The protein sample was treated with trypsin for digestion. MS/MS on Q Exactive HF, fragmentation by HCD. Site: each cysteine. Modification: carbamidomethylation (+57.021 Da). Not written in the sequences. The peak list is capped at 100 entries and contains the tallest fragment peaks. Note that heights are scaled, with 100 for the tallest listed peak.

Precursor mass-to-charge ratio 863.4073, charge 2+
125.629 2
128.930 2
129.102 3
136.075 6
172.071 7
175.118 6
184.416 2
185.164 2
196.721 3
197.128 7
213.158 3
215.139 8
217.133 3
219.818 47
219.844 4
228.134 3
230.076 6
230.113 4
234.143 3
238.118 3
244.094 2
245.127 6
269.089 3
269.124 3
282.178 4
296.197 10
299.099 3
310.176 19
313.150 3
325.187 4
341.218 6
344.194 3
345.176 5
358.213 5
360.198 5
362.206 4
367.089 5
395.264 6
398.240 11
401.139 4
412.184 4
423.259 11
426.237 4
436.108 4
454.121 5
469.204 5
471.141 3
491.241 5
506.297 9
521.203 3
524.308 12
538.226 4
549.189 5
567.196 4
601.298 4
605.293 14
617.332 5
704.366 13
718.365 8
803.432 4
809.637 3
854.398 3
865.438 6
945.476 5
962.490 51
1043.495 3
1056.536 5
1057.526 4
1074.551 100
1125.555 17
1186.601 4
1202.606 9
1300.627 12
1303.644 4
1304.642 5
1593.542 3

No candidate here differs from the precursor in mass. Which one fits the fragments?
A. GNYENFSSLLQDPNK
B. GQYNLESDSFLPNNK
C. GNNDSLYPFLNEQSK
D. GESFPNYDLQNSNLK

The answer is C, GNNDSLYPFLNEQSK. b and y ions that find a matching peak: 3 for A, 0 for B, 10 for C and 0 for D.

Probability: 99%
Annotated peaks: 129.102: y1-H2O, 136.075: Imm-Y, 172.071: b2, 234.143: y2, 269.089: b3-NH3, 344.194: y3-H2O, 345.176: y3-NH3, 358.213: int PFL, 362.206: y3, 401.139: b4, 471.141: b5-NH3, 491.241: y4, 601.298: int PFLNE, 605.293: y5, 718.365: y6, 854.398: parent-H2O^2, 865.438: y7, 945.476: y8-NH3, 962.490: y8, 1125.555: y9